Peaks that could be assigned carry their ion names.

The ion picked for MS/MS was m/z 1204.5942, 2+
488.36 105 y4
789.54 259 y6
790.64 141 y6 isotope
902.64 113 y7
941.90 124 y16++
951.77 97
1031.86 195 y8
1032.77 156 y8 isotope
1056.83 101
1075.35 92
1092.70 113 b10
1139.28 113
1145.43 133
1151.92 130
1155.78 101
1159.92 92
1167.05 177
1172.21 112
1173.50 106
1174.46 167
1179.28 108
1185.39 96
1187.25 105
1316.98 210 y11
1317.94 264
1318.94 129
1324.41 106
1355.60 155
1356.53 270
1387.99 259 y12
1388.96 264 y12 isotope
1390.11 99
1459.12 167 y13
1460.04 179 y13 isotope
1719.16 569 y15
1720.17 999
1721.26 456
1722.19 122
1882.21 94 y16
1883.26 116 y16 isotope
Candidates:
  LAINDYPYAADGLEIWDAIER 0.90
Modified residues: none
Formula: C110H162N26O35
Mass error: +1.8 ppm
Share of listed intensity explained: 41%
Bonds covered: 9 of 20
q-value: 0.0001
Protein: Lipoxygenase (LOX6, D8SDE9)
Protein positions: 605-625
Taxon: Selaginella moellendorffii
Measured neutral mass: 2407.174 Da

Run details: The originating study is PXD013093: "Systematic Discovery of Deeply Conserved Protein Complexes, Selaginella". The sample under study is from Selaginella moellendorffii. Conditions of this sample: run type: fraction series; material: green tissue; extract: native protein extract, size exclusion chromatography; fraction: SEC fraction 26. The proteins had been digested by trypsin. Instrument for these spectra: Orbitrap Fusion Lumos. Expect fragment mass errors of up to 0.5 m/z.